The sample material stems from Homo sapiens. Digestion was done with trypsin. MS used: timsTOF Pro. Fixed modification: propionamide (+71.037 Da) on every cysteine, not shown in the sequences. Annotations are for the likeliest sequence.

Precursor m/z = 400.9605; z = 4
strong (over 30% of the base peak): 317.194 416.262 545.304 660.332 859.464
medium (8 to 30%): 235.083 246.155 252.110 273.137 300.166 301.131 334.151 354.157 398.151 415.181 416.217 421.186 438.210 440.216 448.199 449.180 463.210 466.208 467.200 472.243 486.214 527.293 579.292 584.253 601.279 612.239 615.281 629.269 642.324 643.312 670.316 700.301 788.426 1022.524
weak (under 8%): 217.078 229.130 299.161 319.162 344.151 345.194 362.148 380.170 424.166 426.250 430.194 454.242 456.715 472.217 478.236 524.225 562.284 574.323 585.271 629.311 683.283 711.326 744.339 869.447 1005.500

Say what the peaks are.
y(2) = 246.16 | y(3) = 317.19 | y(4) = 416.26 | y(5) = 545.30 | y(6) = 660.33 | y(7) = 788.43 | y(8) = 859.46 | y(9) = 1022.52 | y(11)^4+ = 319.16 | b(5) = 579.29 | y(2)-NH3 = 229.13 | y(3)-NH3 = 300.17 | y(5)-H2O = 527.29 | y(6)-H2O = 642.32 | y(6)-NH3 = 643.31 | y(9)-NH3 = 1005.50 | int(NH) = 252.11 | int(HY-CO) = 273.14 | int(HY) = 301.13 | int(DEVA) = 415.18 | int(DVNH) = 466.21 | int(KDEV) = 472.24 | int(NHYA) = 486.21

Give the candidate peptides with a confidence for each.
IDVNHYAKDEVAAR
Confidence: 0.99